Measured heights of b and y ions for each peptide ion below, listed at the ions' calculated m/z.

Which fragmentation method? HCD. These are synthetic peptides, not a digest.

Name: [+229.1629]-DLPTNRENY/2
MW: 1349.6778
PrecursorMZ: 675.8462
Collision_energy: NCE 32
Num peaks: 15
182.081 5 y1
296.124 6 y2
345.197 90 b1
458.281 67 b2
463.766 17 b6++
528.288 11 b7++
555.334 6 b3
581.268 8 y4
585.309 22 b8++
656.382 27 b4
695.311 5 y5
770.425 18 b5
796.358 5 y6
893.411 63 y7
1006.495 100 y8

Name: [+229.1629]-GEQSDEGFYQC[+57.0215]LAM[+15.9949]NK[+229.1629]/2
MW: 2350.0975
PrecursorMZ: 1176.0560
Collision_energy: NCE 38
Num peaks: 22
287.192 20 b1
376.276 57 y1
416.234 61 b2
490.319 56 y2
544.293 40 b3
631.325 20 b4
637.354 8 y3
708.391 8 y4
746.352 100 b5
821.475 3 y5
875.394 33 b6
904.413 2 y13++
932.416 28 b7
981.506 3 y6
1079.484 36 b8
1109.564 4 y7
1242.548 17 b9
1272.628 2 y8
1370.606 13 b10
1530.637 8 b11
1643.721 5 b12
1714.758 3 b13

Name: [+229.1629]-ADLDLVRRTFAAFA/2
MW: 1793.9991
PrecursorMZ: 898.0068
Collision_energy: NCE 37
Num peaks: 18
237.123 14 y2
301.207 22 b1
416.234 71 b2
529.318 11 b3
576.338 59 y10++
584.854 13 b8++
633.851 6 y11++
644.345 100 b4
690.393 97 y12++
708.912 4 b10++
744.430 10 b11++
747.907 8 y13++
757.429 20 b5
779.949 17 b12++
783.415 20 y7
853.483 18 b13++
856.498 15 b6
1151.668 19 y10

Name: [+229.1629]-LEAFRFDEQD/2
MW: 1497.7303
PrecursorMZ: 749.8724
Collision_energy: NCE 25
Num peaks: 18
262.103 7 y2
343.254 20 b1
391.146 3 y3
423.755 9 b5++
472.297 20 b2
497.290 4 b6++
543.334 7 b3
554.803 100 b7++
619.324 42 b8++
653.241 2 y5
683.354 64 b9++
690.402 5 b4
809.342 2 y6
846.503 2 b5
956.411 3 y7
1027.448 6 y8
1108.599 2 b7
1156.491 6 y9

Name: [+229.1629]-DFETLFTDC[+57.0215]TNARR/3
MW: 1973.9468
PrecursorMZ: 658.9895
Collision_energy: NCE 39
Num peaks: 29
166.114 1 y2++
175.119 44 y1
201.632 3 y3++
258.654 4 y4++
309.178 6 y5++
331.220 2 y2
345.197 22 b1
389.193 100 y6++
402.257 2 y3
446.706 5 y7++
492.266 15 b2
497.230 6 y8++
516.300 3 y4
570.764 6 y9++
617.348 2 y5
621.308 36 b3
627.306 3 y10++
677.830 7 y11++
722.356 49 b4
742.352 3 y12++
777.378 7 y6
815.886 13 y13++
835.440 27 b5
892.405 3 y7
900.925 5 b13++
982.508 6 b6
993.453 2 y8
1140.521 1 y9
1198.583 7 b8

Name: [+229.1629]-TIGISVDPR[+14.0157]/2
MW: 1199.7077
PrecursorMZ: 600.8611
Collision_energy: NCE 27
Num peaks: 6
189.135 1 y1
286.187 100 y2
331.218 1 b1
444.302 1 b2
614.407 2 b4
915.535 53 b7

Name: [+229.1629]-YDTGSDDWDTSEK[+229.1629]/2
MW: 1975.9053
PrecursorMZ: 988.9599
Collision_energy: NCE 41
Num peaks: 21
376.276 54 y1
393.234 31 b1
505.318 16 y2
508.260 100 b2
592.350 21 y3
609.308 13 b3
666.330 12 b4
693.398 38 y4
735.333 2 y11++
753.362 8 b5
808.425 11 y5
868.389 28 b6
983.416 49 b7
994.504 13 y6
1109.531 5 y7
1169.495 4 b8
1224.558 2 y8
1284.522 14 b9
1368.612 1 y10
1385.569 2 b10
1469.659 2 y11

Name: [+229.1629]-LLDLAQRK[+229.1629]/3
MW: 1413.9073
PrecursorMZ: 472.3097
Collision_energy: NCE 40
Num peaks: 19
266.692 2 y2++
330.721 2 y3++
343.254 25 b1
366.240 3 y4++
376.276 29 y1
422.782 55 y5++
456.338 15 b2
480.295 3 y6++
520.327 2 b7++
536.837 8 y7++
571.365 100 b3
660.435 1 y3
684.449 21 b4
731.473 2 y4
755.486 10 b5
844.557 2 y5
883.545 4 b6
959.584 2 y6
1072.668 3 y7

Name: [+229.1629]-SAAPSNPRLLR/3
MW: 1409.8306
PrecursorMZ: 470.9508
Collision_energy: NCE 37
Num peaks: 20
175.119 44 y1
288.203 6 y2
317.202 8 b1
327.724 11 y5++
388.239 34 b2
401.287 13 y3
428.262 1 y7++
459.276 100 b3
476.788 15 y8++
505.783 15 b8++
512.307 9 y9++
547.825 13 y10++
562.325 5 b9++
618.867 11 b10++
643.361 19 b5
654.441 4 y5
757.404 14 b6
855.516 2 y7
952.569 11 y8
1023.606 2 y9

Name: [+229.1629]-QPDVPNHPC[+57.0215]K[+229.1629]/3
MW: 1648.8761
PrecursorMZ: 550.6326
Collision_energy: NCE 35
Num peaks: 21
317.183 50 y3++
358.229 29 b1
376.276 21 y1
385.713 10 y4++
442.734 2 y5++
455.282 1 b2
491.261 13 y6++
509.269 12 b7++
536.306 27 y2
540.795 19 y7++
570.308 48 b3
633.359 100 y3
637.811 1 b9++
646.835 14 y9++
669.377 38 b4
766.430 2 b5
770.418 2 y4
880.473 31 b6
884.461 2 y5
981.514 2 y6
1017.531 4 b7

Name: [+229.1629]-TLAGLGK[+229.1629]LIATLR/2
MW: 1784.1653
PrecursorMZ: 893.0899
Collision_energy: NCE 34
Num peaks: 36
175.119 89 y1
288.203 12 y2
331.218 100 b1
389.251 16 y3
444.302 80 b2
460.288 31 y4
515.339 72 b3
522.361 3 y7++
550.366 17 b7++
550.871 12 y8++
572.361 40 b4
573.372 22 y5
606.908 35 b8++
607.413 17 y9++
635.924 18 y10++
663.450 44 b9++
671.443 17 y11++
685.445 32 b5
686.456 21 y6
698.968 40 b10++
727.985 31 y12++
742.466 9 b6
749.492 47 b11++
806.034 32 b12++
1043.714 9 y7
1099.724 26 b7
1100.735 61 y8
1212.808 24 b8
1213.819 26 y9
1270.841 83 y10
1325.892 23 b9
1341.878 81 y11
1396.929 13 b10
1454.962 69 y12
1497.977 12 b11
1611.061 38 b12

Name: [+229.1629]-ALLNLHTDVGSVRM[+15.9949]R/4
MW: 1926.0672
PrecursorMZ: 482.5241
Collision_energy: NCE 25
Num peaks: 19
175.119 3 y1
391.865 41 y10+++
410.727 41 y7++
414.291 17 b2
429.559 14 y11+++
446.284 24 b6++
467.574 7 y12+++
468.240 21 y8++
496.808 10 b7++
518.764 100 y9++
527.375 21 b3
554.322 31 b8++
584.992 3 b14+++
587.293 66 y10++
632.367 3 b10++
641.418 69 b4
643.835 10 y11++
700.857 7 y12++
754.502 52 b5

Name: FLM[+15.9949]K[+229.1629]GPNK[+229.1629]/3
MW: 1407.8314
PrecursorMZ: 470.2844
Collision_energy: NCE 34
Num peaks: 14
261.160 17 b2
294.189 22 y3++
322.700 6 y4++
376.276 23 y1
383.230 6 b4++
408.195 7 b3
411.741 5 b5++
490.319 20 y2
501.329 100 y5++
574.847 62 y6++
587.371 42 y3
631.389 3 y7++
644.393 42 y4
822.474 2 b5